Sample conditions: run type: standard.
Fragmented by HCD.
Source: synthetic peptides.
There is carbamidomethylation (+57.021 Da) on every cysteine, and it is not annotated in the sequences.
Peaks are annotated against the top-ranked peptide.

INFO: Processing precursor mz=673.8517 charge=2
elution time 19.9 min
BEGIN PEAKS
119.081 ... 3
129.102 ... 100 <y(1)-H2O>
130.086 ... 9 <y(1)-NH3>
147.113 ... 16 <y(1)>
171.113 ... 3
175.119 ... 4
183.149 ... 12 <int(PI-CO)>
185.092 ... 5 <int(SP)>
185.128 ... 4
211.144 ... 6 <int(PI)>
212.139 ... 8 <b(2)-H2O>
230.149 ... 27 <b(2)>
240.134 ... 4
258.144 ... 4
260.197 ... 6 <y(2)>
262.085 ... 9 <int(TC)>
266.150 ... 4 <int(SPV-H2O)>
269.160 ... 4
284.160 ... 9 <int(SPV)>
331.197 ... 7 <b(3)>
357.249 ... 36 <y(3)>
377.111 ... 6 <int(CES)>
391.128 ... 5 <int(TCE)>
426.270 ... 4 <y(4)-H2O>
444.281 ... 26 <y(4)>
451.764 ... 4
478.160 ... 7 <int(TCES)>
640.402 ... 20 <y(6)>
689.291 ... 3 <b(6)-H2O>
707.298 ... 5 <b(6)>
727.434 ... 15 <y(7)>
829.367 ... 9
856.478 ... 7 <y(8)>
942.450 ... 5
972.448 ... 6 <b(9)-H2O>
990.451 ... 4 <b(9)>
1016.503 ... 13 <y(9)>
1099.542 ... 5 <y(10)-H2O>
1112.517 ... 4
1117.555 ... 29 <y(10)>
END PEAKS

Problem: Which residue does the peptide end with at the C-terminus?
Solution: It is lysine (K).

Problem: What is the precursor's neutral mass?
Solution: In daltons, 1345.689, from (m/z − 1.00728) × 2.

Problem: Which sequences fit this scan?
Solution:
1) TKTCESPVSPIK, 99%

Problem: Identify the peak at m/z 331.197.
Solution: You are looking at b(3) at m/z 331.197, which corresponds to the first 3 residues (TKT), charge 1+.

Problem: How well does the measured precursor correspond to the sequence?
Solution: Compared with the calculated m/z (673.8529), the error amounts to -1.7 ppm.

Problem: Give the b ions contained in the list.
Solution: b2, b3, b6 and b9.